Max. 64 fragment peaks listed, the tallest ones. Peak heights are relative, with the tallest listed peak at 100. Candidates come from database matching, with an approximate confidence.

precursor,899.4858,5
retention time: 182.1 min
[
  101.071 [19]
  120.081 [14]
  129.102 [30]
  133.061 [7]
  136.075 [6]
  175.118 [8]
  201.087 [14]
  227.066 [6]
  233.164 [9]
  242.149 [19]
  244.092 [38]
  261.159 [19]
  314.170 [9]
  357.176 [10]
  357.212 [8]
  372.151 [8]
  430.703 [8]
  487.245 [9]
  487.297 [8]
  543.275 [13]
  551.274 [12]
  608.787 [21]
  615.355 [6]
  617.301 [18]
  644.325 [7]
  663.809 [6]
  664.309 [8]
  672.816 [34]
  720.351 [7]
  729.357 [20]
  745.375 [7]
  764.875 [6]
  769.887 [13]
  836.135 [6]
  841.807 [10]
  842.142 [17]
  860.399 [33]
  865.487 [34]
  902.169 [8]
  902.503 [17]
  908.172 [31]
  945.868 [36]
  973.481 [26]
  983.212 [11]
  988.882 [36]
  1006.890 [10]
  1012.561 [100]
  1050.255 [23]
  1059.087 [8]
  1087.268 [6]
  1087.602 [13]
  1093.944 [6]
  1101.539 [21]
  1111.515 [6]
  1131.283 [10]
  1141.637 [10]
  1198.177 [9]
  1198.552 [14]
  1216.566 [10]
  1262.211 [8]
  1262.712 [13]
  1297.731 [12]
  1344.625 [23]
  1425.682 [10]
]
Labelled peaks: {"y1+": 175.12, "y5+": 487.30, "y6+": 615.36, "y20++": 1141.64, "y21++": 1198.18, "y22++": 1262.21, "y22+++": 841.81, "y23++": 1297.73, "y23+++": 865.49, "y24+++": 908.17, "y25+++": 945.87, "y26+++": 988.88, "y27+++": 1012.56, "y28+++": 1050.26, "y30+++": 1131.28, "b3+": 357.21, "b5+": 543.28, "b6+": 644.33, "b7+": 745.38, "b8+": 860.40, "b8++": 430.70, "b9+": 973.48, "b9++": 487.25, "b10+": 1101.54, "b10++": 551.27, "b11+": 1216.57, "b11++": 608.79, "b12+": 1344.63, "b12++": 672.82, "b13++": 729.36, "b14++": 764.88, "b11-H2O+": 1198.55, "b12-H2O++": 663.81, "b12-NH3++": 664.31, "b13-H2O++": 720.35, "AE internal": 201.09, "LQ internal": 242.15, "QD internal": 244.09, "IAE internal": 314.17, "DLQ internal": 357.18, "QDQ internal": 372.15, "Q immonium": 101.07, "y22+++ M+1": 842.14, "y22++ M+1": 1262.71}
Sequence: KLDGETTDLQDQIAELQAQIDELKLQLAKKEEELQGALAR selected as M+1
Confidence in the match: 90%
Modifications: none
Protein: Myosin-10 (MYH10, P35580)
Measured neutral mass: 4492.393 Da (M+1 peak)
Order not fixed by the main ion series: K1-D3, G4-E5, D21-L34, G36-A39

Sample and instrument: The sample under study is from Homo sapiens. The protease here was trypsin. Fragmented using HCD.